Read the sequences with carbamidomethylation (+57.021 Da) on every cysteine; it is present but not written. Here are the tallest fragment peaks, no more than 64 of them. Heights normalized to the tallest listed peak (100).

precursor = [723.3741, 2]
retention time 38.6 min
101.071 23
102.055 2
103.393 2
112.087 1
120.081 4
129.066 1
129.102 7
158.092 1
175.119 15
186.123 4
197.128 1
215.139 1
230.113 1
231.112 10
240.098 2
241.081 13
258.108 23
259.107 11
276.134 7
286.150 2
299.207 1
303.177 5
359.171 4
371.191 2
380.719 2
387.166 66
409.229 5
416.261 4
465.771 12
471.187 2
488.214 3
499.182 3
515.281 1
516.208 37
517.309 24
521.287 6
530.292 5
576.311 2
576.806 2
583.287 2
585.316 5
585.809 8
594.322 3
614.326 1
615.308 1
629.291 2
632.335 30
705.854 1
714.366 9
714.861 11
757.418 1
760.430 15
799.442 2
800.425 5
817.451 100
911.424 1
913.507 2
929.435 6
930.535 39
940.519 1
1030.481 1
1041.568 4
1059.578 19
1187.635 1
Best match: [Gln->pyro-Glu]-QFQELGKDTLQR
Est. probability: 99%
Runners-up: n/a
Elemental formula: C63H100N18O21
Precursor error: +1.8 ppm
Bonds covered: 10 of 11
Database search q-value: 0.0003
Neutral mass: 1444.734 Da
Order taken from the database: Q1-F2
Fragment annotation: imm. Q = 101.071; imm. E = 102.055; imm. R-17 = 112.087; imm. F = 120.081; y1-17 = 158.092; y1 = 175.119; int(GK) = 186.123; int(TL-18) = 197.128; int(TL) = 215.139; int(QE-28) = 230.113; a2 = 231.112; int(QE-18) = 240.098; int(QE) = 258.108; b2 = 259.107; int(FQ) = 276.134; y2-17 = 286.150; int(LGK) = 299.207; y2 = 303.177; a3 = 359.171; int(QEL) = 371.191; y6^2 = 380.719; b3 = 387.166; y7^2 = 409.229; y3 = 416.261; y8^2 = 465.771; a4 = 488.214; b4-17 = 499.182; b4 = 516.208; y4 = 517.309; y9-18^2 = 521.287; y9^2 = 530.292; y10-18^2 = 585.316; y10-17^2 = 585.809; y10^2 = 594.322; y5-18 = 614.326; y5-17 = 615.308; b5 = 629.291; y5 = 632.335; p-18^2 = 714.366; p-17^2 = 714.861; y6 = 760.430; y7-18 = 799.442; y7-17 = 800.425; y7 = 817.451; b8-18 = 911.424; y8-17 = 913.507; b8 = 929.435; y8 = 930.535; b9 = 1030.481; y9-18 = 1041.568; y9 = 1059.578; y10 = 1187.635

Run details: The origin of the sample is Mus musculus. Recorded for this sample: material: blood plasma. The peptides come from proteins digested with trypsin. Ion dissociation was performed by HCD.